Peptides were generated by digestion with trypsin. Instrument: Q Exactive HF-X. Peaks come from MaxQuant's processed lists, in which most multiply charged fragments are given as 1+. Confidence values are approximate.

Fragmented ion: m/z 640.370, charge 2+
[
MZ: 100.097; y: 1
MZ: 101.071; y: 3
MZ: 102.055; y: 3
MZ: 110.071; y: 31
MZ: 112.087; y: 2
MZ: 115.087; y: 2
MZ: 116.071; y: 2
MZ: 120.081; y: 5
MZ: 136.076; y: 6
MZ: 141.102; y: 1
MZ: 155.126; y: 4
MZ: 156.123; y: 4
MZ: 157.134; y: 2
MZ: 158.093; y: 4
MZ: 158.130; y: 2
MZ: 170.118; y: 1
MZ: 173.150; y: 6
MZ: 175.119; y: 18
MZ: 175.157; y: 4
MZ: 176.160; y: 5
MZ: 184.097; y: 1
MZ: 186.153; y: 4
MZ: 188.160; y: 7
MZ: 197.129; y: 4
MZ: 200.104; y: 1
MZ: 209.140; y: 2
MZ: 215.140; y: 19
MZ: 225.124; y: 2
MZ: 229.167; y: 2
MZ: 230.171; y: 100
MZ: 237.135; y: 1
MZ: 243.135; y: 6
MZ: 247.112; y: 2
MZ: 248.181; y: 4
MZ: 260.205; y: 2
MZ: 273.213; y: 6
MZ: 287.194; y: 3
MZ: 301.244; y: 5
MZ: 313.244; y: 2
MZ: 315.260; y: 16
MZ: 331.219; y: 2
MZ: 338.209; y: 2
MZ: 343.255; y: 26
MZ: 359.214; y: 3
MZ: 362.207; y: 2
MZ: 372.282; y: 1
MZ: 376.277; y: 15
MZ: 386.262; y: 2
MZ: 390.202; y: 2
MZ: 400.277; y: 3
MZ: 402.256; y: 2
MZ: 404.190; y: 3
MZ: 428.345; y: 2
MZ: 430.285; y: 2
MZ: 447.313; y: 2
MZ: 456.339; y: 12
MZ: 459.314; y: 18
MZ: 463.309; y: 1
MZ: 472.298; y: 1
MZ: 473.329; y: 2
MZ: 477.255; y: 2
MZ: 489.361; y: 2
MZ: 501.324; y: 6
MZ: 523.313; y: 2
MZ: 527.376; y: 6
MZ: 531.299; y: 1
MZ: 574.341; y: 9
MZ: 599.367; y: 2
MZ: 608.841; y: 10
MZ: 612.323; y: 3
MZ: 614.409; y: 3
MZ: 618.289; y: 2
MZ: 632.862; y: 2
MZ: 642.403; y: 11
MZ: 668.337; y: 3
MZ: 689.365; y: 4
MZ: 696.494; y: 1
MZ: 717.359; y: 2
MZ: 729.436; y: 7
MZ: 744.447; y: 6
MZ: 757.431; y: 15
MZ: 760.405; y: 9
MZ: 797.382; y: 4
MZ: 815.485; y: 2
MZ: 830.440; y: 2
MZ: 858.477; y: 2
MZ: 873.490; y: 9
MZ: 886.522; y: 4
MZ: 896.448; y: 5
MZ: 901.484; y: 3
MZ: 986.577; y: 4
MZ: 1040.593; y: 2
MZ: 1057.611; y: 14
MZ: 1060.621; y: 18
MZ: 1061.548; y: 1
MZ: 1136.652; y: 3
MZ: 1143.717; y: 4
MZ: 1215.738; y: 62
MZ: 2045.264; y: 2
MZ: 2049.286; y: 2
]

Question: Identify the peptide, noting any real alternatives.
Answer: [+229.1629]-LLADDM[+15.9949]K[+229.1629] - 98%

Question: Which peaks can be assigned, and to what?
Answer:
  230.171 whole tag
  315.260 a1
  343.255 b1
  376.277 y1
  404.190 y5-NH3++
  428.345 a2
  456.339 b2
  459.314 y2-CH4SO
  523.313 y2
  527.376 b3
  574.341 y3-CH4SO
  614.409 a4
  642.403 b4
  689.365 y4-CH4SO
  729.436 a5
  757.431 b5
  760.405 y5-CH4SO
  873.490 y6-CH4SO

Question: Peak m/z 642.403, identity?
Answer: m/z 642.403 is assigned as b4, that is, the first 4 residues (LLAD), charge 1+.

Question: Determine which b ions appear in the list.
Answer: b1, b2, b3, b4 and b5.

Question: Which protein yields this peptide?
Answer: Long-chain-fatty-acid--CoA ligase 5 (ACSL5, Q9ULC5), residues 335 to 341.

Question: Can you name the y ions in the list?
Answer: y1 and y2.